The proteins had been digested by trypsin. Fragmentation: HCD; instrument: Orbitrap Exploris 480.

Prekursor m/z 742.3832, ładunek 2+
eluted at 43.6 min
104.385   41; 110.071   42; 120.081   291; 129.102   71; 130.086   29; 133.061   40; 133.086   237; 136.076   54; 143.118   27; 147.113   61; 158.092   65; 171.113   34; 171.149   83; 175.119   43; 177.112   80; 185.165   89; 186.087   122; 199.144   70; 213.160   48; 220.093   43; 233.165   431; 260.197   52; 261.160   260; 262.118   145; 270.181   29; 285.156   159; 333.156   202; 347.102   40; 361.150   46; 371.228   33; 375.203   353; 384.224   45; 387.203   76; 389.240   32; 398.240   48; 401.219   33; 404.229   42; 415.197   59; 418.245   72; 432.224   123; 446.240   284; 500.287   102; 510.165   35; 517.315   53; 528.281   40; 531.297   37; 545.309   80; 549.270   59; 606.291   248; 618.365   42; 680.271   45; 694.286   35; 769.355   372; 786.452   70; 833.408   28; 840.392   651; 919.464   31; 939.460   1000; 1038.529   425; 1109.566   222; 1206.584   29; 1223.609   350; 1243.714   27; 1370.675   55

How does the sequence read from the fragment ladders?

The precursor ion (m/z 742.3832, charge 2+) has a neutral mass of 1482.752 Da.

y ions, from the C-terminus, starting at water plus a proton (19.018):
y1 147.113: +128.095 = K
y2 260.197: +113.084 = L/I
y3 389.240: +129.043 = E
y4 549.270: +160.030 = C(+57.02)
y5 606.291: +57.021 = G
y6 769.355: +163.064 = Y
y7 840.392: +71.037 = A
y8 939.460: +99.068 = V
y9 1038.529: +99.069 = V
y10 1109.566: +71.037 = A
y11 1223.609: +114.043 = N
y12 1370.675: +147.066 = F
Gap between the last y ion and the whole peptide (MH+): 113.08 = L/I

Starting from a proton (1.007), the b series reads from the N-terminus:
b2 261.160: +260.153 = a gap, perhaps F + L/I
b3 375.203: +114.043 = N
b4 446.240: +71.037 = A
b5 545.309: +99.069 = V

Matched to IFNAVVAYGC[Carbamidomethyl]ELK, 1482.754 Da calc. The steps do not tell L from I, so the letters chosen there are not shown by the ladders.

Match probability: 0.99
Peak annotations:
mz,ion
120.081,imm(F)
129.102,y1-H2O
130.086,y1-NH3
136.076,imm(Y)
143.118,internal AV-CO
147.113,y1
158.092,internal NA-CO
171.113,internal AV
171.149,internal VV-CO
186.087,internal NA
199.144,internal VV
233.165,a2
260.197,y2
261.160,b2
262.118,internal FN
270.181,internal AVV
285.156,internal NAV
333.156,internal FNA
347.102,internal GC[Carbamidomethyl]E
371.228,y3-H2O
375.203,b3
384.224,internal NAVV
389.240,y3
418.245,a4
432.224,internal FNAV
446.240,b4
510.165,internal YGC[Carbamidomethyl]E
517.315,a5
528.281,b5-NH3
545.309,b5
549.270,y4
606.291,y5
769.355,y6
840.392,y7
939.460,y8
1038.529,y9
1109.566,y10
1223.609,y11
1370.675,y12